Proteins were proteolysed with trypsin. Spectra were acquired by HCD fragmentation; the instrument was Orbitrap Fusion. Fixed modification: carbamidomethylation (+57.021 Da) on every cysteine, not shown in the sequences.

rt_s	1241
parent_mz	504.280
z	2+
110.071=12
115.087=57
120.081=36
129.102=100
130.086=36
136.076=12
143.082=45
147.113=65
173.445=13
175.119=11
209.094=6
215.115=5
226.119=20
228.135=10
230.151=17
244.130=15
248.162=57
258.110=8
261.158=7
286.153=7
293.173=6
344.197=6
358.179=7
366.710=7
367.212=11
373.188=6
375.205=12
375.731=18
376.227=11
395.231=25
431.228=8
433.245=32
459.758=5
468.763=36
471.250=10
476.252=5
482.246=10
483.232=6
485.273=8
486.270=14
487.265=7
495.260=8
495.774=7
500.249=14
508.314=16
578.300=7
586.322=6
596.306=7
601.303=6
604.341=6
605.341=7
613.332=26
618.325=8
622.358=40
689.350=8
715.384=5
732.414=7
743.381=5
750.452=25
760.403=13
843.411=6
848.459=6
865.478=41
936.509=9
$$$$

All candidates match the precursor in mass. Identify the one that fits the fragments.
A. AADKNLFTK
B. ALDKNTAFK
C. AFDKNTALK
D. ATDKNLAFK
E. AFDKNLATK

A; AADKNLFTK. Matched b and y fragment ions: 16 for A, 4 for B, 5 for C, 4 for D and 8 for E.

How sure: 99%
Fragment annotation: 147.113 y1, 248.162 y2, 395.231 y3, 508.314 y4, 622.358 y5, 750.452 y6, 375.731 y6^2+, 865.478 y7, 433.245 y7^2+, 468.763 y8^2+, 143.082 b2, 258.110 b3, 500.249 b5, 613.332 b6, 760.403 b7, 431.228 b8^2+, 129.102 y1-18, 130.086 y1-17, 230.151 y2-18, 848.459 y7-17, 459.758 y8-18^2+, 596.306 b6-17, 743.381 b7-17, 115.087 a2, 228.135 internal-NL, 244.130 internal-DK, 261.158 internal-LF, 375.205 internal-NLF, 476.252 internal-NLFT, 120.081 Imm-F